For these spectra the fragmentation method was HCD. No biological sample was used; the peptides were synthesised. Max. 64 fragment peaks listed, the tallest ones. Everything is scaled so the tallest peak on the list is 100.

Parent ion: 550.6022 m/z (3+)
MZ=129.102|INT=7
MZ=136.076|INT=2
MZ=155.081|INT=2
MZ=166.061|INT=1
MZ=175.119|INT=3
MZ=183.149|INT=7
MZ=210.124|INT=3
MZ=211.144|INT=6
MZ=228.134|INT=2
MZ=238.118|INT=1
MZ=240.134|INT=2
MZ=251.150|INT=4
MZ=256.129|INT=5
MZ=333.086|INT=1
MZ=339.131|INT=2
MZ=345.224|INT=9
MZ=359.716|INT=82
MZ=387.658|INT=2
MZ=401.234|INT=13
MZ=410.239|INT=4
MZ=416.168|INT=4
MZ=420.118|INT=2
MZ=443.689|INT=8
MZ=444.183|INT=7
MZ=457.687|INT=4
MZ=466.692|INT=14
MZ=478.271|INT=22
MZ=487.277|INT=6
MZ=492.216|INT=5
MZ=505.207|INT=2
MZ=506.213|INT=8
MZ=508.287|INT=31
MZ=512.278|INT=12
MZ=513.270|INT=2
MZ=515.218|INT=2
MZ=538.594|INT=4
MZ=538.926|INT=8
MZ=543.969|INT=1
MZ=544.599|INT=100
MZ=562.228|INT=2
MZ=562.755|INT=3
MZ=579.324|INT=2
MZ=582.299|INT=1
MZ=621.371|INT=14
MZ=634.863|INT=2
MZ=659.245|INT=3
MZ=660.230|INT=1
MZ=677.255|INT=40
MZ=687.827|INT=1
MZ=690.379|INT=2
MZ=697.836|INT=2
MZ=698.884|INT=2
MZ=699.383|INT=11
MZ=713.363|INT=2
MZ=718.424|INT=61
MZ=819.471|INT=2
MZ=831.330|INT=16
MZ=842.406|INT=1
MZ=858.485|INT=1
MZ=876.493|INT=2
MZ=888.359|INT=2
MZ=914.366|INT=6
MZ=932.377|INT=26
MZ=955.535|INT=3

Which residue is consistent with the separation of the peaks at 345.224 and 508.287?
The interval measures 163.063 and matches tyrosine (Y), residue mass 163.063.

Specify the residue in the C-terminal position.
Arginine, R.

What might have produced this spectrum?
KESC[Carbamidomethyl]GDPGTPLYGIR (firm)

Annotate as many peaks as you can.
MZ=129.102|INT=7 ?
MZ=136.076|INT=2 immonium Y
MZ=155.081|INT=2 int PG
MZ=166.061|INT=1 ?
MZ=175.119|INT=3 y1+
MZ=183.149|INT=7 int PL-CO
MZ=210.124|INT=3 ?
MZ=211.144|INT=6 int PL
MZ=228.134|INT=2 ?
MZ=238.118|INT=1 int PGT-H2O
MZ=240.134|INT=2 b2-H2O+
MZ=251.150|INT=4 ?
MZ=256.129|INT=5 int PGT
MZ=333.086|INT=1 int C[Carbamidomethyl]GD
MZ=339.131|INT=2 b6++
MZ=345.224|INT=9 y3+
MZ=359.716|INT=82 y6++
MZ=387.658|INT=2 b7++
MZ=401.234|INT=13 y7-H2O++
MZ=410.239|INT=4 y7++
MZ=416.168|INT=4 b8++
MZ=420.118|INT=2 int SC[Carbamidomethyl]GD
MZ=443.689|INT=8 ?
MZ=444.183|INT=7 ?
MZ=457.687|INT=4 b9-H2O++
MZ=466.692|INT=14 b9++
MZ=478.271|INT=22 y9-H2O++
MZ=487.277|INT=6 y9++
MZ=492.216|INT=5 ?
MZ=505.207|INT=2 b4+
MZ=506.213|INT=8 b10-H2O++
MZ=508.287|INT=31 y4+
MZ=512.278|INT=12 ?
MZ=513.270|INT=2 ?
MZ=515.218|INT=2 b10++
MZ=538.594|INT=4 ?
MZ=538.926|INT=8 ?
MZ=543.969|INT=1 ?
MZ=544.599|INT=100 parent-H2O+++
MZ=562.228|INT=2 b5+
MZ=562.755|INT=3 b11-H2O++
MZ=579.324|INT=2 ?
MZ=582.299|INT=1 ?
MZ=621.371|INT=14 y5+
MZ=634.863|INT=2 ?
MZ=659.245|INT=3 b6-H2O+
MZ=660.230|INT=1 b6-NH3+
MZ=677.255|INT=40 b6+
MZ=687.827|INT=1 y13-H2O++
MZ=690.379|INT=2 ?
MZ=697.836|INT=2 ?
MZ=698.884|INT=2 ?
MZ=699.383|INT=11 ?
MZ=713.363|INT=2 ?
MZ=718.424|INT=61 y6+
MZ=819.471|INT=2 y7+
MZ=831.330|INT=16 b8+
MZ=842.406|INT=1 ?
MZ=858.485|INT=1 y8-H2O+
MZ=876.493|INT=2 y8+
MZ=888.359|INT=2 ?
MZ=914.366|INT=6 b9-H2O+
MZ=932.377|INT=26 b9+
MZ=955.535|INT=3 y9-H2O+

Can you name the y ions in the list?
y1, y3, y4, y5, y6, y7, y8 and y9.

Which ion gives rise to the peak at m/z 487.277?
m/z 487.277: y9++, the last 9 residues (PGTPLYGIR), charge 2+.

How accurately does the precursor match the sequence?
Calculated m/z 550.6032 implies an error of -1.9 ppm.